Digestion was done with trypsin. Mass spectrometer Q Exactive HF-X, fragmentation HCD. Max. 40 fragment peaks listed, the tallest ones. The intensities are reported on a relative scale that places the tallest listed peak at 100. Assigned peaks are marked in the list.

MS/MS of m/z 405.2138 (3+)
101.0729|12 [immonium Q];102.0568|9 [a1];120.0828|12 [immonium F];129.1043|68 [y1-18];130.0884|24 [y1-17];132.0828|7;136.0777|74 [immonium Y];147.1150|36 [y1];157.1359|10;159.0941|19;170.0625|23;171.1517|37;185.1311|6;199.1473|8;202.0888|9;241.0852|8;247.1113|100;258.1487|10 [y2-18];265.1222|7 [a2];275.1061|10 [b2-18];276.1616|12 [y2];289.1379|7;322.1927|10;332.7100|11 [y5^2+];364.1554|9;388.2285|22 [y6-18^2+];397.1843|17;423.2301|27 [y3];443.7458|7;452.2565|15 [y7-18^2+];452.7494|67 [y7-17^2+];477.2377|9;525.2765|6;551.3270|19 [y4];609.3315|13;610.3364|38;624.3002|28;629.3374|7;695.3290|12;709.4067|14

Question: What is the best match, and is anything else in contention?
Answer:
  EYQEIKFEK 0.99

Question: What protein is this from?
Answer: 1,4-dihydroxy-2-naphthoyl-CoA synthase (menB, A0A1D2LP08, Brochothrix thermosphacta), residues 11 to 19.